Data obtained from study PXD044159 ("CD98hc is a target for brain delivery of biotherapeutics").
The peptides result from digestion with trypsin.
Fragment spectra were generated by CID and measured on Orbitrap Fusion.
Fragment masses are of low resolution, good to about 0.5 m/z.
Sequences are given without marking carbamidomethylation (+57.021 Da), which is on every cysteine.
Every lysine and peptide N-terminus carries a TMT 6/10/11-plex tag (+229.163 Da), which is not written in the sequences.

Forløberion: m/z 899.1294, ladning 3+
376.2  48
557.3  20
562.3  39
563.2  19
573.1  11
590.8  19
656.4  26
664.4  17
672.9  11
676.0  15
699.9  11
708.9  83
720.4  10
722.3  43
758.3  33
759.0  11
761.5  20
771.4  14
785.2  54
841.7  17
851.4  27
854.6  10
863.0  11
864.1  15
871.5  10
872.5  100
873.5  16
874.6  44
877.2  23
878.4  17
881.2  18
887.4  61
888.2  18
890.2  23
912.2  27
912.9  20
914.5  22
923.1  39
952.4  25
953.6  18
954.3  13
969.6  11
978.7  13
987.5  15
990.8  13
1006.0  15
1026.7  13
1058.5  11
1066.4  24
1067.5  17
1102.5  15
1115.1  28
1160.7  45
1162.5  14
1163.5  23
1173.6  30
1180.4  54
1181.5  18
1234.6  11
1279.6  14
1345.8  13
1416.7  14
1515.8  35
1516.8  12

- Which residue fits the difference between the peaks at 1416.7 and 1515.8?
  The gap amounts to 99.1; the matching residue is valine (V) at residue mass 99.1.

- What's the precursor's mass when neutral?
  Neutral mass: 2694.366 Da; formula: (m/z − 1.00728) × 3.

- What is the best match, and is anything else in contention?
  LTIVDTPGFGDAVNNTECWK
Estimated confidence: 0.99
Next best: none

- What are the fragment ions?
  y1 376.2, b3 557.3, y2 562.3, y2 isotope 563.2, y7++ 590.8, b4 656.4, b11-H2O++ 664.4, b12-H2O++ 699.9, b12++ 708.9, y3 722.3, b13++ 758.3, b5 771.4, y4 851.4, y13++ 864.1, b6 or b15++ 872.5, b16++ 923.1, y5 952.4, y5 isotope 953.6, b7 969.6, b17-H2O++ 978.7, b17++ 987.5, b8 1026.7, b18-H2O++ 1058.5, y6 1066.4, b19++ 1160.7, y7-H2O 1162.5, y7-NH3 1163.5, b9 1173.6, y7 1180.4, y7 isotope 1181.5, y8 1279.6, b11 1345.8, b12 1416.7, b13 1515.8, b13 isotope 1516.8

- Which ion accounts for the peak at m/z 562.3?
  The peak at m/z 562.3 is the ion y2, which here means the last 2 residues (WK), charge 1+.